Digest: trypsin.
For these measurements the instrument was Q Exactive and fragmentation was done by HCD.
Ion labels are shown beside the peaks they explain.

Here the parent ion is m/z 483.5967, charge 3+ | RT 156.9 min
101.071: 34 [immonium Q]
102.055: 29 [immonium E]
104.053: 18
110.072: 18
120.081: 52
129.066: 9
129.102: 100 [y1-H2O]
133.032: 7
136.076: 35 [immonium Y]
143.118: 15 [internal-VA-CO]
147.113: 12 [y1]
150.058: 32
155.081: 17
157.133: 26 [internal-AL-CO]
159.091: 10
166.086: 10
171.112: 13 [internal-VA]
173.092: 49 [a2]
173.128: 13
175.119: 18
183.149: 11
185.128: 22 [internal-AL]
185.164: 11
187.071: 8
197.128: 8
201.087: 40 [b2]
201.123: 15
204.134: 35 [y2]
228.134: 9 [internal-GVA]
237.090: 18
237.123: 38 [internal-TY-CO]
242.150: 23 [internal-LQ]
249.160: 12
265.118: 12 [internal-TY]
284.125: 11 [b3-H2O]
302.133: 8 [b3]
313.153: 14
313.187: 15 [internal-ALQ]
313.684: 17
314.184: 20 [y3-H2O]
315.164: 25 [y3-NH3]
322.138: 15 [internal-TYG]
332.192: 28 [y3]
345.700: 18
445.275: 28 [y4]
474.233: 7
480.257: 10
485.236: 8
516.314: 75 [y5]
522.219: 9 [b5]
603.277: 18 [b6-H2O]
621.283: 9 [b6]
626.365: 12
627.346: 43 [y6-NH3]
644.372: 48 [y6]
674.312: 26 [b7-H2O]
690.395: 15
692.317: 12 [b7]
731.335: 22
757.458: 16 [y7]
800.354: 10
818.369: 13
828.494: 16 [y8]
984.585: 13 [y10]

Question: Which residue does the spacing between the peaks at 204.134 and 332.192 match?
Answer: The residue mass of glutamine (Q) is 128.059, which matches the gap of 128.058.

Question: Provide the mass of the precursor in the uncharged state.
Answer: The expression (m/z − 1.00728) × 3 evaluates to 1447.768 Da.

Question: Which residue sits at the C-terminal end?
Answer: It is lysine (K).

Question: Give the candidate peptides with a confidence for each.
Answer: AETYGVALQALQGK (prob. 0.99)

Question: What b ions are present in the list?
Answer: b2, b3, b5, b6 and b7.

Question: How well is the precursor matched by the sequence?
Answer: Since the calculated m/z is 483.5963, the error works out to +0.8 ppm.